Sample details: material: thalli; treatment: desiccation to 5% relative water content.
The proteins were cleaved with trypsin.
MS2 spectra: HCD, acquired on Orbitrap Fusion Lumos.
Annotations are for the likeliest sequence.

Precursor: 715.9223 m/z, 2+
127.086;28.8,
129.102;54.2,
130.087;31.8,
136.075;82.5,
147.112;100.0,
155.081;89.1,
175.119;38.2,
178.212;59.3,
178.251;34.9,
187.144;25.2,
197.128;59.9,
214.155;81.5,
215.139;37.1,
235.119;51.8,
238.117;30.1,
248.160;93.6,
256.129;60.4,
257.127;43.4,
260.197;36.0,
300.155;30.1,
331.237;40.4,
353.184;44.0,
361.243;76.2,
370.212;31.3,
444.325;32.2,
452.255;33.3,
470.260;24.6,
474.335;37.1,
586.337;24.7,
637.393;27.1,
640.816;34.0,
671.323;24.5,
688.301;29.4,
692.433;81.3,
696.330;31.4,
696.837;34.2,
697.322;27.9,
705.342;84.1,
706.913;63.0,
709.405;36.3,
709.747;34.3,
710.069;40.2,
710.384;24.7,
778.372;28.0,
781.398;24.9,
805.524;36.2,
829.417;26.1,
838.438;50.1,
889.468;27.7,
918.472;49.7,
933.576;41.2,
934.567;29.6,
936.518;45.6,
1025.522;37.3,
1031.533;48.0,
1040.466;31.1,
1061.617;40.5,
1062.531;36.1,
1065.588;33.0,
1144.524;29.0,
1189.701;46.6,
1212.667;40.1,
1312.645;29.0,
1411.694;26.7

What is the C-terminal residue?
K, lysine.

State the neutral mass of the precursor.
The neutral mass is 1429.830 Da, from (m/z − 1.00728) × 2.

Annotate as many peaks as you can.
y1 +K: 147.112
y2 +L: 260.197
y3 +A: 331.237
y4 +L: 444.325
y6 +TF: 692.433
y7 +I: 805.524
y8 +Q: 933.576
y9 +Q: 1061.617
y10 +Q: 1189.701
b3 +QIQ: 370.212
y1-H2O: 129.102
y1-NH3: 130.087
y10-H2O²⁺: 586.337
b3-NH3: 353.184
a2: 214.155
p-H2O²⁺: 706.913

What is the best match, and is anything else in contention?
- QIQQQITFLALK (99%)

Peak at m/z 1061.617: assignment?
That's y9 at m/z 1061.617, in other words the last 9 residues (QQITFLALK), charge 1+.

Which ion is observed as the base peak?
m/z 147.112: y1, the last residue (K), charge 1+.